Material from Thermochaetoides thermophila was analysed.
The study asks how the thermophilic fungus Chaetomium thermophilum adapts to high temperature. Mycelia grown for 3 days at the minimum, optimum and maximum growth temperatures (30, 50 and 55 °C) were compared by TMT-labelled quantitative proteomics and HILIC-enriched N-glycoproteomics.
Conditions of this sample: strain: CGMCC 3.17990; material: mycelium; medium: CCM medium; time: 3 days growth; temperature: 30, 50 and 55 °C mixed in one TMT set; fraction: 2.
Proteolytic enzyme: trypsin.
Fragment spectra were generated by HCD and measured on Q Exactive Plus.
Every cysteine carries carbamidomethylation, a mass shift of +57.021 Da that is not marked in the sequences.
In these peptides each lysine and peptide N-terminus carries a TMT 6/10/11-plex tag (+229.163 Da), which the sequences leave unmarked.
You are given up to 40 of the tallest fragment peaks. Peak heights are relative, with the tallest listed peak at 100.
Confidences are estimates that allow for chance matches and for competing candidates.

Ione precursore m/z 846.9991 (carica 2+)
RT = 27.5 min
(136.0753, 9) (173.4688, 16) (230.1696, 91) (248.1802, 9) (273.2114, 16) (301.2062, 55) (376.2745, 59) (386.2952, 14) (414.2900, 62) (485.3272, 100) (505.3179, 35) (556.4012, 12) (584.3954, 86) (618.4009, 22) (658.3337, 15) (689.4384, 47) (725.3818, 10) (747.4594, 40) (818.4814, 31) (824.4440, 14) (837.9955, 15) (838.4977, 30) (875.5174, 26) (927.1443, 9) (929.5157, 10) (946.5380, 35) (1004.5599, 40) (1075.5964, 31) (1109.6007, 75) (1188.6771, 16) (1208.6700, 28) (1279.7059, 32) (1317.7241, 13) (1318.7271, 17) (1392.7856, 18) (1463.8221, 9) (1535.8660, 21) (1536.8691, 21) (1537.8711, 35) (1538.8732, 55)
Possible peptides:
1. ALAVYQEALEK, probability 99%
Elemental formula: C72[13C]8H131N15[15N]2O22; Theoretical neutral mass: 1691.9864 Da; Matched intensity: 83%; Cleavages seen: 10 of 10; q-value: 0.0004; Protein match: threonine--tRNA ligase (CTHT_0060580, G0SF27); Protein's organism: Chaetomium thermophilum; Stretches of unproven order: none
Peak assignments: imm. Y at 136.0753 | whole tag at 230.1696 | a1 at 273.2114 | b1 at 301.2062 | y1 at 376.2745 | a2 at 386.2952 | b2 at 414.2900 | b3 at 485.3272 | y2 at 505.3179 | a4 at 556.4012 | b4 at 584.3954 | y3 at 618.4009 | y4 at 689.4384 | b5 at 747.4594 | y5 at 818.4814 | precursor-H2O++ at 837.9955 | precursor-H2O++ isotope at 838.4977 | b6 at 875.5174 | y6-NH3 at 929.5157 | y6 at 946.5380 | b7 at 1004.5599 | b8 at 1075.5964 | y7 at 1109.6007 | b9 at 1188.6771 | y8 at 1208.6700 | y9 at 1279.7059 | b10 at 1317.7241 | b10 isotope at 1318.7271 | y10 at 1392.7856